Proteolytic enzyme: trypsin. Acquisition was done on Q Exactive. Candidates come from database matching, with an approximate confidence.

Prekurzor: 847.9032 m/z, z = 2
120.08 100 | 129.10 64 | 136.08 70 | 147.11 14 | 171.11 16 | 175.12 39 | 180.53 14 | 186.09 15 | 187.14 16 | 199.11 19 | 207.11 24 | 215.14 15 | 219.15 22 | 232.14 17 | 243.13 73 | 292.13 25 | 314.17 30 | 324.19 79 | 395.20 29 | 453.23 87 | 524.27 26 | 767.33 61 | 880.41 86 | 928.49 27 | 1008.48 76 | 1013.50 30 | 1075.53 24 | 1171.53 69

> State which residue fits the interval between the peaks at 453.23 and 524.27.
The peaks are 71.04 apart, matching alanine (A) with residue mass 71.04.

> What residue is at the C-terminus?
R, arginine.

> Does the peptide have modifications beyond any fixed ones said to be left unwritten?
Yes, the following: cyclisation to pyroglutamate on the N-terminus.

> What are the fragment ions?
immonium Y (136.08), y1+ (175.12), int IE-CO (215.14), y2+ (232.14), int IE (243.13), int YQ (292.13), int IEA (314.17), b3+ (324.19), y3+ (395.20), b4+ (453.23), b5+ (524.27), y6+ (767.33), y7+ (880.41), b8+ (928.49), y8+ (1008.48), y9+ (1171.53)

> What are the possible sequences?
{"[Gln->pyro-Glu]-QVIEAYQIENEYGR": "99%"}

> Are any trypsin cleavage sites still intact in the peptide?
No missed cleavages.